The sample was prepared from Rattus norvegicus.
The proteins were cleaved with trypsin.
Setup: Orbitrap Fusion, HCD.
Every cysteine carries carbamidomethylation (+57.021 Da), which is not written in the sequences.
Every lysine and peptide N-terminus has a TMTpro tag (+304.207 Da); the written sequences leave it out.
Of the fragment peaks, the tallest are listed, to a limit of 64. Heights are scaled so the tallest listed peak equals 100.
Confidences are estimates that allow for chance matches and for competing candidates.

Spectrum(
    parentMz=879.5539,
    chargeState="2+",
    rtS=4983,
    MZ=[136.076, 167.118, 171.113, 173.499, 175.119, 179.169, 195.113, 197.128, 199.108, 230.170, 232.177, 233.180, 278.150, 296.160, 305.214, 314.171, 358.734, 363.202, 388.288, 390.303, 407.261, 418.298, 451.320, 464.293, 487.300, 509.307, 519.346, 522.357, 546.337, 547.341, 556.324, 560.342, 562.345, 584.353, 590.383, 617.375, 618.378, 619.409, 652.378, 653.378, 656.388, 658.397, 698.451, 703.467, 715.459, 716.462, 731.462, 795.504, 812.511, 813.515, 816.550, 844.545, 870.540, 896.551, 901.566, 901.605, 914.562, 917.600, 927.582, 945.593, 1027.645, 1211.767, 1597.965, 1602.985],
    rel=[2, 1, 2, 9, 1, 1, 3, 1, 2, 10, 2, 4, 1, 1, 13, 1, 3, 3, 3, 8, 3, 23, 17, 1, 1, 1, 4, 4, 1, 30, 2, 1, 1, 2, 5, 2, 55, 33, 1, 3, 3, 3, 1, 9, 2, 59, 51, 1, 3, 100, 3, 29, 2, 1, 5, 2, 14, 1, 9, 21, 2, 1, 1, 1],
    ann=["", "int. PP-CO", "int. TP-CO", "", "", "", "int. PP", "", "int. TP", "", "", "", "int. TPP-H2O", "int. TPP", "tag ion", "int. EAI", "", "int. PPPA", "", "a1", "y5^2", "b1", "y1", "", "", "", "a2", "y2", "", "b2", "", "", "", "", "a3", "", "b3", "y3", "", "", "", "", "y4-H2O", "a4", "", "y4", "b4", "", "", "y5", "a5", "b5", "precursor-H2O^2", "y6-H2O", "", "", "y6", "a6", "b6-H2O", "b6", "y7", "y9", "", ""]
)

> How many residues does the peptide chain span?
Length: 11 residues.

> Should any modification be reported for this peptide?
No modifications to list.

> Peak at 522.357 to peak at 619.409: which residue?
The spacing comes out at 97.052. That corresponds to proline (P), residue mass 97.053.

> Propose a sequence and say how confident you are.
LEAIITPPPAK
Confidence: 0.99

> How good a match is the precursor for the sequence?
Using the theoretical m/z of 879.5547, one obtains an error of -0.9 ppm.

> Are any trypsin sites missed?
None.

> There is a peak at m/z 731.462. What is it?
The signal at m/z 731.462 corresponds to b4, namely the first 4 residues (LEAI), charge 1+.

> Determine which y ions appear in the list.
y1, y2, y3, y4, y5, y6, y7 and y9.